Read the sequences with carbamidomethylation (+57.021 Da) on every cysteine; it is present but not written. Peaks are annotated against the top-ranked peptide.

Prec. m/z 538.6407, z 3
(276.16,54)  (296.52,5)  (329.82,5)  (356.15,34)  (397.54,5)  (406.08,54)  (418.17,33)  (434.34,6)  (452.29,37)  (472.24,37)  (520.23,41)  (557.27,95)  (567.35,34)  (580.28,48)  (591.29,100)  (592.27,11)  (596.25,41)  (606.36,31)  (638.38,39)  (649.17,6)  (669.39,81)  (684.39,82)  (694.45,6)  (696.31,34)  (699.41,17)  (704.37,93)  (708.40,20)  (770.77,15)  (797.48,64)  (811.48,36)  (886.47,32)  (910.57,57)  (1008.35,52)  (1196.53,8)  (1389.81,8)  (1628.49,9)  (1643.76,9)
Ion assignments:
mz,ion
276.16,y2 +TR
520.23,y4 +ED
704.37,y6 +LA
684.39,b6
797.48,b7 +L
910.57,b8 +I
452.29,b4-H2O
472.24,internal KEVD
Candidate peptides:
1. VLKEVDLILAEDTR (probable, 90%)
PTMs: none | Precursor error: -2.1 ppm | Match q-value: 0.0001 | Protein: Ribosomal RNA small subunit methyltransferase I (rsmI, A0A1M5TFI6) | Position in protein: 24-37 | Protein's organism: Flavobacterium johnsoniae | Precursor neutral mass: 1612.900 Da | Stretches of unproven order: V1-D6, L9-A10, E11-D12, T13-R14

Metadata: Organism of origin: Flavobacterium johnsoniae. Digestion enzyme: trypsin. Instrument for these spectra: timsTOF Pro.